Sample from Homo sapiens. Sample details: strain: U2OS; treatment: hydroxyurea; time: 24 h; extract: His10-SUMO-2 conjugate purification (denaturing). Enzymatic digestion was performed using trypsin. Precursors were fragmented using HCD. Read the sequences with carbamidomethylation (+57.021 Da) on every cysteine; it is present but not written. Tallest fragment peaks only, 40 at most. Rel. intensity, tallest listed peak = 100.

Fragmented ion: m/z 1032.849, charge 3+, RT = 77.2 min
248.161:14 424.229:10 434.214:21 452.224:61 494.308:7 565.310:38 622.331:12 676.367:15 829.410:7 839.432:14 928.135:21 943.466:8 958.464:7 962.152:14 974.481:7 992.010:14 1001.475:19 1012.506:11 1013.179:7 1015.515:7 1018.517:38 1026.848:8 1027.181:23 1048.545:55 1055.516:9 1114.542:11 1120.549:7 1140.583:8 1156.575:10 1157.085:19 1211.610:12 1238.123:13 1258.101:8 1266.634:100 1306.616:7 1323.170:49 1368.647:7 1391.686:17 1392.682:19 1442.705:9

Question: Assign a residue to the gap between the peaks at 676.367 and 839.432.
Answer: Subtraction gives 163.065, which matches the residue mass of tyrosine (Y) (163.063).

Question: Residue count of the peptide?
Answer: The peptide has 28 residues.

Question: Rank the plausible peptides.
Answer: [+43.0058]-GITHIGYTDLPSRMATQASTLYSNNITK
Probability: 0.99

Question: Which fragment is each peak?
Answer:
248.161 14 y2
424.229 10 a4
434.214 21 b4-H2O
452.224 61 b4
494.308 7 none
565.310 38 b5
622.331 12 b6
676.367 15 y6
829.410 7 none
839.432 14 y7
928.135 21 y25³⁺
943.466 8 b17²⁺
958.464 7 none
962.152 14 none
974.481 7 none
992.010 14 y18²⁺
1001.475 19 b9
1012.506 11 none
1013.179 7 none
1015.515 7 none
1018.517 38 none
1026.848 8 prec-H2O³⁺
1027.181 23 prec-NH3³⁺
1048.545 55 y19²⁺
1055.516 9 none
1114.542 11 b10
1120.549 7 b21-H2O²⁺
1140.583 8 y10
1156.575 10 y21²⁺
1157.085 19 y21²⁺ 13C
1211.610 12 b11
1238.123 13 y22²⁺
1258.101 8 y23-NH3²⁺
1266.634 100 y23²⁺
1306.616 7 none
1323.170 49 y24²⁺
1368.647 7 b25²⁺
1391.686 17 y25²⁺
1392.682 19 none
1442.705 9 none